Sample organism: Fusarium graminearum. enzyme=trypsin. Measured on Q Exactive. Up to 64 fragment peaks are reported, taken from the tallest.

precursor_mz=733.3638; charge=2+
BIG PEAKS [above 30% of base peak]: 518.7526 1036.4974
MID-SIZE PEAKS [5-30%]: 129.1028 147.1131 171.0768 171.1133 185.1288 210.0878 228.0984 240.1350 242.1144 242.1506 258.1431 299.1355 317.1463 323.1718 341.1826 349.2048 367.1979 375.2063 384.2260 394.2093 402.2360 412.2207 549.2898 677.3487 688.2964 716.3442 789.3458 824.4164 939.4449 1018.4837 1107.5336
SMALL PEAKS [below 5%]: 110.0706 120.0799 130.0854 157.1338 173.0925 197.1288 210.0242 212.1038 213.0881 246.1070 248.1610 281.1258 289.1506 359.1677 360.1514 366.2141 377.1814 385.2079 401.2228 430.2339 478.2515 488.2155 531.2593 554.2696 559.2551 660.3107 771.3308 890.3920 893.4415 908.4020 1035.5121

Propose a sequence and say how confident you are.
  LGSTAPN[+0.9840]FQAETTK (confidence 99%)

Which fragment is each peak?
120.0799,immonium F
129.1028,y1-H2O
130.0854,y1-NH3
147.1131,y1
171.1133,b2
173.0925,int(TA)
213.0881,int(PN[+0.9840])
228.0984,int(GST-H2O)
240.1350,b3-H2O
246.1070,int(GST)
248.1610,y2
258.1431,b3
317.1463,int(GSTA)
341.1826,b4-H2O
349.2048,y3
402.2360,a5
412.2207,b5-H2O
430.2339,b5
478.2515,y4
488.2155,int(PN[+0.9840]FQ)
518.7526,y9^2+
549.2898,y5
554.2696,y10^2+
559.2551,int(PN[+0.9840]FQA)
677.3487,y6
688.2964,int(PN[+0.9840]FQAE)
824.4164,y7
939.4449,y8
1018.4837,y9-H2O
1036.4974,y9
1107.5336,y10

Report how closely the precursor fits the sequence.
The m/z calculates to 733.3621, so the error is +2.3 ppm.

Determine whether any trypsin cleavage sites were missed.
It has none.

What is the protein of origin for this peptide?
Thioredoxin domain-containing protein (FUG_LOCUS343290, A0A4E9EDH4, Gibberella zeae), residues 47 to 60.